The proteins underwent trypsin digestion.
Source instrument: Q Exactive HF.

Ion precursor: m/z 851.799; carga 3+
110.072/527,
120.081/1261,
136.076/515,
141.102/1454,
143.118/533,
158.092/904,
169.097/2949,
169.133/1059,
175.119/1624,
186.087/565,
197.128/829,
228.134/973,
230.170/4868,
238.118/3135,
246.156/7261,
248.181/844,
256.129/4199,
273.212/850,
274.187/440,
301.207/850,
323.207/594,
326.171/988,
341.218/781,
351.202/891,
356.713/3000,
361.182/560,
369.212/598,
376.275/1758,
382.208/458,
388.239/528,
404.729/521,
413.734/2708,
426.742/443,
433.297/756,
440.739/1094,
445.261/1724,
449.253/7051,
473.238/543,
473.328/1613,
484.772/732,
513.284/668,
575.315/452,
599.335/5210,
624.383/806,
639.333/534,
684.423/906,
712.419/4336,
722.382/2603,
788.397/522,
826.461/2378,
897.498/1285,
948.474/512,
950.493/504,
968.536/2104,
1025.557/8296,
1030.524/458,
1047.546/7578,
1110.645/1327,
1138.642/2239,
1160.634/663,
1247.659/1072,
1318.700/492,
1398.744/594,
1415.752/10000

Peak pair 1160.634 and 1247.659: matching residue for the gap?
Delta = 87.025; match: serine (S) (residue mass 87.032).

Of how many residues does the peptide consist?
A total of 24 residues.

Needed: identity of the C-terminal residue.
The residue is arginine (R).

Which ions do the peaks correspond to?
175.12 [y1 +R], 246.16 [y2 +A], 361.18 [y3 +D], 575.32 [y5 +TI], 722.38 [y6 +F], 950.49 [y8 +VE], 1047.55 [y9 +P], 1160.63 [y10 +L], 1247.66 [y11 +S], 1318.70 [y12 +A], 1415.75 [y13 +P], 301.21 [b1 +[+229.1629]-A], 388.24 [b2 +S], 445.26 [b3 +G], 599.34 [b5 +PG], 712.42 [b6 +L], 826.46 [b7 +N], 897.50 [b8 +A], 968.54 [b9 +A], 1025.56 [b10 +G], 1138.64 [b11 +I], 158.09 [y1-NH3], 1030.52 [y9-NH3], 273.21 [a1], 684.42 [a6], 1110.65 [a11], 141.10 [int PA-CO], 169.10 [int PA], 169.13 [int PV-CO], 186.09 [int NA], 197.13 [int PV], 228.13 [int LN], 238.12 [int PAS-H2O], 256.13 [int PAS], 326.17 [int PVE], 369.21 [int IPAS], 382.21 [int PGLN], 473.24 [int PVEF], 120.08 [F immonium], 230.17 [intact tag]

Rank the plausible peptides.
[+229.1629]-ASGPGLNAAGIPASLPVEFTIDAR [high]

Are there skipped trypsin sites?
No, none.